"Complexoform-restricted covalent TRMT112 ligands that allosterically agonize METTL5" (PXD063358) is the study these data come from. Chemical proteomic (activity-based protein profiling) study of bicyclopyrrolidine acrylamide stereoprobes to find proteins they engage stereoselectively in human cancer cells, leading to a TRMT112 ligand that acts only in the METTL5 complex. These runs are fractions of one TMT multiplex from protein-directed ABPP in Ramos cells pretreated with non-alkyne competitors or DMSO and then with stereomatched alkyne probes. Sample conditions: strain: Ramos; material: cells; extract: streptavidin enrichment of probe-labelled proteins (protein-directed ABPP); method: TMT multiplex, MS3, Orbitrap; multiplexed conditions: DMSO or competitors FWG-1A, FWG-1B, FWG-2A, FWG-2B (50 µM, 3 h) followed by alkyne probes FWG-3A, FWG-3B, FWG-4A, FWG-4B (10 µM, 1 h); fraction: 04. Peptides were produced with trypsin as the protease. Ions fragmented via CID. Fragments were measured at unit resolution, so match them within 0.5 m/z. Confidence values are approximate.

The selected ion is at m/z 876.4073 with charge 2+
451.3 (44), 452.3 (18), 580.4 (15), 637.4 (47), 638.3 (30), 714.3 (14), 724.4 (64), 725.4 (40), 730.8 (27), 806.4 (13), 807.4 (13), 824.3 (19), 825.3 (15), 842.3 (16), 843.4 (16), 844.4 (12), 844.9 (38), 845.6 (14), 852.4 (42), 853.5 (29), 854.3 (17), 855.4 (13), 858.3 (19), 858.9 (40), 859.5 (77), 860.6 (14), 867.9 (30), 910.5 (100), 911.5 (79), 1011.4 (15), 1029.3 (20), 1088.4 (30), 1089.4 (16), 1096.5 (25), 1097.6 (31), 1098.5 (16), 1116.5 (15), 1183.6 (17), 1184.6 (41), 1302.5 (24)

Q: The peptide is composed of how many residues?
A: A total of 12 residues.

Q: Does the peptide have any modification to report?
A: Yes. The peptide carries the following: a TMTpro tag on K12.

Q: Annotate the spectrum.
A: {"y1 +K[TMTpro]": 451.3, "y2 +E": 580.4, "y3 +G": 637.4, "y4 +S": 724.4, "y5 +E": 853.5, "y6 +G": 910.5, "y7 +W": 1096.5, "y8 +S": 1183.6, "y10++ +FE": 730.8, "b6": 842.3, "b6-H2O": 824.3, "y1 isotope": 452.3, "y5 isotope": 854.3}

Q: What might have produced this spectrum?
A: {"EYFESWGESGEK[TMTpro]": "99%"}

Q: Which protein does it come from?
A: Lanosterol 14-alpha demethylase (CYP51A1, Q16850), residues 187 to 198.